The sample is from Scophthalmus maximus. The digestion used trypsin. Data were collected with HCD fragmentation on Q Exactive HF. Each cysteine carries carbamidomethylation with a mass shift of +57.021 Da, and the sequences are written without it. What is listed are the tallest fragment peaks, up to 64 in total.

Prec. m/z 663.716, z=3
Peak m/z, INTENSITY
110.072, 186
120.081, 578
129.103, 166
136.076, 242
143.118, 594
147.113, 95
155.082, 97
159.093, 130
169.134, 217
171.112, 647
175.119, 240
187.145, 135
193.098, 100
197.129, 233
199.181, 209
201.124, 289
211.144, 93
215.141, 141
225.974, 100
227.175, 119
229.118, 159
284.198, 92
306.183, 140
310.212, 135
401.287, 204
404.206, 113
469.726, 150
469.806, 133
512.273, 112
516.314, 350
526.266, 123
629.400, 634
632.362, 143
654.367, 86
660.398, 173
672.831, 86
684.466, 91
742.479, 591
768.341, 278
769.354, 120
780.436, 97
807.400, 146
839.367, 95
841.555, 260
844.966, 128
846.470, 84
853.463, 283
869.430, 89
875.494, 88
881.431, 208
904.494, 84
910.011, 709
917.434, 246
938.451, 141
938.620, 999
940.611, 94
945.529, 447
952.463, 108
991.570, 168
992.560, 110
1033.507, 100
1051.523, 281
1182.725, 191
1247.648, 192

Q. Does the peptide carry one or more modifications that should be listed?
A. The answer is no.

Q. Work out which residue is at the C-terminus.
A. R = arginine.

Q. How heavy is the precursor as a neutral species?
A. A neutral mass of 1988.126 Da follows from (m/z − 1.00728) × 3.

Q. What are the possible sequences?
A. VALEQEHMLPVLLDLLR
P(correct): 90%

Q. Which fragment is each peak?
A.
y1: 175.12
y3: 401.29
y4: 516.31
y5: 629.40
y6: 742.48
y7: 841.56
y8: 938.62
y8++: 469.81
y10: 1182.73
y11++: 660.40
y14++: 853.46
y15++: 910.01
y16++: 945.53
b2: 171.11
b3: 284.20
b7: 807.40
b7++: 404.21
b8: 938.45
b8++: 469.73
b9: 1051.52
b9++: 526.27
b11: 1247.65
y13-NH3++: 780.44
y14-NH3++: 844.97
b9-H2O: 1033.51
a2: 143.12
int. PV-CO: 169.13
int. PV: 197.13
int. LL-CO: 199.18
int. LD-CO: 201.12
int. LP: 211.14
int. LL: 227.18
int. LD: 229.12
int. LPV: 310.21
Imm-H: 110.07

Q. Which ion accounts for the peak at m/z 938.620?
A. The peak at m/z 938.620 is y8: the last 8 residues (PVLLDLLR), charge 1+.

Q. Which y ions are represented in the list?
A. y1, y3, y4, y5, y6, y7, y8, y10, y11, y14, y15 and y16.

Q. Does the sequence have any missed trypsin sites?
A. No site was missed.